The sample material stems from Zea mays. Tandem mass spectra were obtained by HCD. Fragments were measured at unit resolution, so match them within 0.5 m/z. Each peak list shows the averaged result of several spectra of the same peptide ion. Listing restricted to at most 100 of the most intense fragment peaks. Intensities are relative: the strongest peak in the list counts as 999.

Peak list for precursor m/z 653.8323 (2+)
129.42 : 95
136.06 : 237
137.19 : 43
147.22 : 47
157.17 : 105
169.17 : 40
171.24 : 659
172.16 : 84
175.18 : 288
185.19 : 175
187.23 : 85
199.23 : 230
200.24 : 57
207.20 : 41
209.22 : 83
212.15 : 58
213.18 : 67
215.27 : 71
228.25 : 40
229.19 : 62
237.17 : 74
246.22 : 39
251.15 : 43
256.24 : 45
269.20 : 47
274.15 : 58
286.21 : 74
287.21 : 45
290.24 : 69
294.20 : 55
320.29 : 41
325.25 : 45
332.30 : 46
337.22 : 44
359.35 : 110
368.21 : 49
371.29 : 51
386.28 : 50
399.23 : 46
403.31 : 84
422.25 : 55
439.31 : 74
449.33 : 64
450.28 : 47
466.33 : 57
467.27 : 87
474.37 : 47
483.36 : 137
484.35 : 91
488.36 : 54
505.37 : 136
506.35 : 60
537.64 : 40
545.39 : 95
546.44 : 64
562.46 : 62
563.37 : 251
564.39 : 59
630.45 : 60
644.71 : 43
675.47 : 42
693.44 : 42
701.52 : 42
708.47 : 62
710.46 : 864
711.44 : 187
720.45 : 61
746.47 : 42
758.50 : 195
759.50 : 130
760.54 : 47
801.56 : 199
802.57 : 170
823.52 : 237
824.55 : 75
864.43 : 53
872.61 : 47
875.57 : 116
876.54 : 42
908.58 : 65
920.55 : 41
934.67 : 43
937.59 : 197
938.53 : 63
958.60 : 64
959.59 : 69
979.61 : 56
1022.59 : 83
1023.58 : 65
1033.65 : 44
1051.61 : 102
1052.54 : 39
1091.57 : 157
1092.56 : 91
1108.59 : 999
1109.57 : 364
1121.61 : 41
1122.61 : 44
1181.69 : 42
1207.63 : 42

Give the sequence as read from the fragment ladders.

Given a precursor m/z of 653.8323 and a charge of 2+, the neutral mass equals 1305.650 Da.

y ions, from the C-terminus, starting at water plus a proton (19.018):
y1 175.18: +156.16 = R
y2 290.24: +115.06 = D
y3 403.31: +113.07 = L/I
y ion 563.37: +160.06 = a mass that would fit C + G
y ion 710.46: +147.09 = F
y ion 823.52: +113.06 = L/I
y ion 937.59: +114.07 = N
y ion 1051.61: +114.02 = N
y ion 1108.59: +56.98 = G
y ion 1207.63: +99.04 = V
Last y ion to MH+: 99.03 = V

b series, read from the N-terminus, beginning at a proton (1.007):
b2 199.23: +198.22 = a mass that would fit P + T, or V + V
b3 256.24: +57.01 = G
b5 484.35: +228.11 = a mass that would fit D + L/I, or E + V, or M + P, or N + N

Result: VVGNNLF[gap 160.06]LDR, incomplete where a mass is shown. Any L could be I.

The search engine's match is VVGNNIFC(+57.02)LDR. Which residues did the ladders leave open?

Gap 160.06 -> C(+57.02) (160.031)
The peptide's calculated mass is 1305.650 Da.

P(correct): 0.99
Peaks accounted for: 1108.59 [y9], 710.46 [y5], 171.24 [a2], 1109.57 [y9 isotope], 175.18 [y1], 563.37 [y4], 823.52 [y6], 199.23 [b2], 937.59 [y7], 711.44 [y5 isotope], 1091.57 [y9-NH3], 157.17 [y1-H2O], 1051.61 [y8], 545.39 [y4-H2O], 484.35 [b5], 1092.56 [y9-NH3 isotope], 467.27 [b5-NH3], 403.31 [y3], 824.55 [y6 isotope], 290.24 [y2], 938.53 [y7 isotope], 564.39 [y4 isotope], 466.33 [b5-H2O], 386.28 [y3-NH3], 256.24 [b3], 1033.65 [y8-H2O], 1207.63 [y10], 693.44 [y5-NH3], 920.55 [y7-NH3], 228.25 [a3], 1052.54 [y8 isotope]